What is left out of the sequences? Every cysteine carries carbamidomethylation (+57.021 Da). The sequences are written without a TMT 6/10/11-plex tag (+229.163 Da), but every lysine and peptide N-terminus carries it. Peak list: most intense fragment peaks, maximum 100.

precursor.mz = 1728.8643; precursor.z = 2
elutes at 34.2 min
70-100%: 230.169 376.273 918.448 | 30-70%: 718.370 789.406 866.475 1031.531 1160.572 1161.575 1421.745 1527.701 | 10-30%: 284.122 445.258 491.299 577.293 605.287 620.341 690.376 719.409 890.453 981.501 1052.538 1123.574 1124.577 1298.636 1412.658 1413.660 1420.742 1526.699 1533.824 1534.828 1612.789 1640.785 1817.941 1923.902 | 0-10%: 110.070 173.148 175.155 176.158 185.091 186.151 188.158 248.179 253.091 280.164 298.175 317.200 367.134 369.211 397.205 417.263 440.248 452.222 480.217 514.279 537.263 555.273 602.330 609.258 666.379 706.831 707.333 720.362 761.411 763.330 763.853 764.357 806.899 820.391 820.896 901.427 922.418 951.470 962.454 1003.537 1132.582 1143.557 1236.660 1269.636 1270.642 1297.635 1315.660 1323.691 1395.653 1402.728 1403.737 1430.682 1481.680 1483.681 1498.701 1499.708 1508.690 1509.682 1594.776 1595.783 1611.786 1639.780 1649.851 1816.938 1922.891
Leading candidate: SQCLAEIEHDNIPADLPSIAADFVEDK via the M+1 peak
Probability correct: 99%
Runners-up: none found
Theoretical neutral mass: 3454.7332 Da; Matched intensity: 90%; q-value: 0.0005; Neutral mass: 3455.714 Da (M+1 peak)
Interpreted peaks: 110.070 = Imm-H; 185.091 = internal-PS; 230.169 = whole tag; 253.091 = internal-HD; 280.164 = internal-LPS-H2O; 284.122 = internal-PAD; 298.175 = internal-LPS; 317.200 = b1; 367.134 = internal-HDN; 369.211 = internal-PSIA; 376.273 = y1; 397.205 = internal-IPAD; 417.263 = a2; 440.248 = internal-PSIAA; 445.258 = b2; 480.217 = internal-HDNI; 491.299 = y2; 555.273 = internal-PSIAAD; 577.293 = a3; 602.330 = y3-H2O; 605.287 = b3; 620.341 = y3; 690.376 = a4; 718.370 = b4; 719.409 = y4; 761.411 = a5; 789.406 = b5; 866.475 = y5; 890.453 = a6; 901.427 = b6-NH3; 918.448 = b6; 981.501 = y6; 1003.537 = a7; 1031.531 = b7; 1052.538 = y7; 1123.574 = y8; 1124.577 = y8 isotope; 1132.582 = a8; 1160.572 = b8; 1161.575 = b8 isotope; 1236.660 = y9; 1269.636 = y21++; 1297.635 = b9; 1298.636 = b9 isotope; 1323.691 = y10; 1402.728 = y11-H2O; 1403.737 = y11-H2O isotope; 1412.658 = b10; 1413.660 = b10 isotope; 1420.742 = y11; 1421.745 = y11 isotope; 1498.701 = a11; 1499.708 = a11 isotope; 1508.690 = b11-H2O; 1509.682 = b11-NH3; 1526.699 = b11; 1527.701 = b11 isotope; 1533.824 = y12; 1534.828 = y12 isotope; 1611.786 = a12; 1612.789 = a12 isotope; 1639.780 = b12; 1640.785 = b12 isotope; 1816.938 = y15; 1817.941 = y15 isotope; 1922.891 = b15; 1923.902 = b15 isotope

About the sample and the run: Digest: trypsin. The technique used to fragment the peptides was HCD.